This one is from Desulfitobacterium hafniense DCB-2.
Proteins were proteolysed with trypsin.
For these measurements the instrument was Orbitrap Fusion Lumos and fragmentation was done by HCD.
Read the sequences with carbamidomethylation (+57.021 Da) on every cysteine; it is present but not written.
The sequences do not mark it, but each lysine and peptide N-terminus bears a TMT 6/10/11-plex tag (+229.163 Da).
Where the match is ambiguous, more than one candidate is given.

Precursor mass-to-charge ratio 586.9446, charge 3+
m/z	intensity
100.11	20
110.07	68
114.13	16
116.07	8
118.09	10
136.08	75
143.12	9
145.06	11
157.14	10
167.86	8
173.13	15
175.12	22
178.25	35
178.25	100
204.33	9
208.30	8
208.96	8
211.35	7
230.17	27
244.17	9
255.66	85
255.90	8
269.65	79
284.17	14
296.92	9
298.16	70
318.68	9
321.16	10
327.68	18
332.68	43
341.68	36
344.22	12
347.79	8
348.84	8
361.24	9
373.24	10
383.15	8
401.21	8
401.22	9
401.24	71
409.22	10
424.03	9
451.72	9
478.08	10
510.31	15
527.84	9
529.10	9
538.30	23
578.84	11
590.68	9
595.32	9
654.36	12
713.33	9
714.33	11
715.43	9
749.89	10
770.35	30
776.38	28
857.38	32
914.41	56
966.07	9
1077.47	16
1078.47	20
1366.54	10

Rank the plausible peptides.
GGGHGSYGSGSSSGGYR (0.99)

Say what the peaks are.
H immonium 110.07 | Y immonium 136.08 | internal GS 145.06 | y1 175.12 | whole tag 230.17 | b4^2 269.65 | b5^2 298.16 | y2-NH3 321.16 | b6-H2O^2 332.68 | b6^2 341.68 | b2 344.22 | a3 373.24 | b3 401.24 | b8^2 451.72 | a4 510.31 | b4 538.30 | b5 595.32 | y7 713.33 | y8 770.35 | y9 857.38 | y10 914.41 | y11 1077.47 | y11 iso1 1078.47

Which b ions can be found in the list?
b2, b3, b4, b5, b6 and b8.

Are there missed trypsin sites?
No missed sites.

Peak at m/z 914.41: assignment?
It is y10 at m/z 914.41: the last 10 residues (GSGSSSGGYR), charge 1+.

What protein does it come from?
Keratin, type II cytoskeletal 1 (KRT1, P04264, Homo sapiens), residues 572 to 588.